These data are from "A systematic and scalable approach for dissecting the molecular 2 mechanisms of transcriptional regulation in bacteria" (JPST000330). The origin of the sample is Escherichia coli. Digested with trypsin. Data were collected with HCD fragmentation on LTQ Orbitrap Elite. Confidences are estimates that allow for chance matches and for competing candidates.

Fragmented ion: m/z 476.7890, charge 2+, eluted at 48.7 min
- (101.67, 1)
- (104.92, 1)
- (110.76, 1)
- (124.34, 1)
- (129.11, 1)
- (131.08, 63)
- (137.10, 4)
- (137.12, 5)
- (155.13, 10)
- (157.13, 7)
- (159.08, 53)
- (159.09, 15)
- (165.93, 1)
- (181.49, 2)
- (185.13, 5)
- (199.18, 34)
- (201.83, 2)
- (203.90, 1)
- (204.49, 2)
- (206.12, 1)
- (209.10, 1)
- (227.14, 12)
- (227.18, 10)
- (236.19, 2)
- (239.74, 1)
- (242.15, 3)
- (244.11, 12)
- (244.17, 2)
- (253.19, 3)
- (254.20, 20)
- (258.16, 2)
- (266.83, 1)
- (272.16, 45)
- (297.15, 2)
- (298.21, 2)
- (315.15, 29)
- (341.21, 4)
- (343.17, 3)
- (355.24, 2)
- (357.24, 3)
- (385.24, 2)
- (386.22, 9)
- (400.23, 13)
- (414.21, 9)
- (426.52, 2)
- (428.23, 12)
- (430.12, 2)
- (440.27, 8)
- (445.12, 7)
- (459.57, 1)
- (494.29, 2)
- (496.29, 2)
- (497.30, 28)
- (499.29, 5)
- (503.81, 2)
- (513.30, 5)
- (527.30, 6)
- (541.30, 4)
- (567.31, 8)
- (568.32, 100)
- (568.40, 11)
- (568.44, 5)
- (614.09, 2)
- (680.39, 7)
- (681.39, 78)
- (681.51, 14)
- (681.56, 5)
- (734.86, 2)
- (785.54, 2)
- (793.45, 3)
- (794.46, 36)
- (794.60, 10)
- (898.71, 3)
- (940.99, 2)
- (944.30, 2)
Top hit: SALIAGWVK[Label:13C(6)15N(2)] (99%)
Modified residues: a heavy SILAC label on K9
Elemental formula: C39[13C]6H73N9[15N]2O11
Theoretical neutral mass: 951.5633 Da
Precursor error: +0.2 ppm
Intensity explained: 50%
Species: Escherichia coli
Fragment matches: 131.08 is a2 | 137.12 is y1-H2O | 155.13 is y1 | 157.13 is int(AL-CO) | 159.08 is b2 | 159.09 is immonium W | 185.13 is int(AL) | 199.18 is int(LI-CO) | 227.18 is int(LI) | 236.19 is y2-H2O | 242.15 is int(IAG) | 244.11 is int(GW) | 244.17 is a3 | 254.20 is y2 | 272.16 is b3 | 298.21 is int(ALI) | 315.15 is int(AGW) | 341.21 is y6++ | 343.17 is int(GWV) | 355.24 is int(LIAG) | 357.24 is a4 | 385.24 is b4 | 414.21 is int(AGWV) | 428.23 is int(IAGW) | 440.27 is y3 | 497.30 is y4 | 513.30 is b6